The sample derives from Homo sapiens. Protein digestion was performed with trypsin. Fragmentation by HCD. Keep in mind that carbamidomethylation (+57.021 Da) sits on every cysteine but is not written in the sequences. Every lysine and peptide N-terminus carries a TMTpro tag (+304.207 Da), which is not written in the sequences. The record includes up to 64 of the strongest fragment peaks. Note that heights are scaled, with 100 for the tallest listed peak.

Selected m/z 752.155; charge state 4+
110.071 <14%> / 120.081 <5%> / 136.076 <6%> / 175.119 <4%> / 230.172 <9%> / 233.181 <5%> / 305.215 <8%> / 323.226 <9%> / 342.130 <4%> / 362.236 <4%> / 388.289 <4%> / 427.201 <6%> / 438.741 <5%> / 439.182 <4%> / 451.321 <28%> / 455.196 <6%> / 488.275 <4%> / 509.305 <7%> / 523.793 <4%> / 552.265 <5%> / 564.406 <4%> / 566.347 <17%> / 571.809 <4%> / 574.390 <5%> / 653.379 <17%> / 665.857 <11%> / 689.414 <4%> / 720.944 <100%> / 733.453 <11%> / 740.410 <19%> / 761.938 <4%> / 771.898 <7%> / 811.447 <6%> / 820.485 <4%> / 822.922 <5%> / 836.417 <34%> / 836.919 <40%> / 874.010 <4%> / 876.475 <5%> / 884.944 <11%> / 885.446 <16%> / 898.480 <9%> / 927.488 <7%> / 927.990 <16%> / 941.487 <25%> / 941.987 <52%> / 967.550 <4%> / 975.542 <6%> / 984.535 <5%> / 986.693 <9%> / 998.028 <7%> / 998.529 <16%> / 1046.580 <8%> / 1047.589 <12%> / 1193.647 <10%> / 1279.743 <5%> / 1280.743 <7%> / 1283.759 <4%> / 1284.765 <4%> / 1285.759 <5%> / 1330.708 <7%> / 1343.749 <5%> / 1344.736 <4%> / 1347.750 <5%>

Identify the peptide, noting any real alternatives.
{"AGSINEVAFHPDEPIIISASSDK": "99%"}

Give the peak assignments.
451.321 y1; 566.347 y2; 653.379 y3; 740.410 y4; 811.447 y5; 898.480 y6; 876.475 b6; 975.542 b7; 1046.580 b8; 1193.647 b9; 1330.708 b10; 665.857 b10++; 771.898 b12++; 836.417 b13++; 884.944 b14++; 941.487 b15++; 998.028 b16++; 342.130 int(PDE); 439.182 int(PDEP); 552.265 int(PDEPI); 110.071 Imm-H; 120.081 Imm-F; 305.215 cleaved tag; 836.919 b13++ 13C; 885.446 b14++ 13C; 941.987 b15++ 13C; 998.529 b16++ 13C

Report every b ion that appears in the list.
b6, b7, b8, b9, b10, b12, b13, b14, b15 and b16.

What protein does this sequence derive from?
U5 small nuclear ribonucleoprotein 40 kDa protein (SNRNP40, Q96DI7), residues 327 to 349.

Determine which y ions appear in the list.
y1, y2, y3, y4, y5 and y6.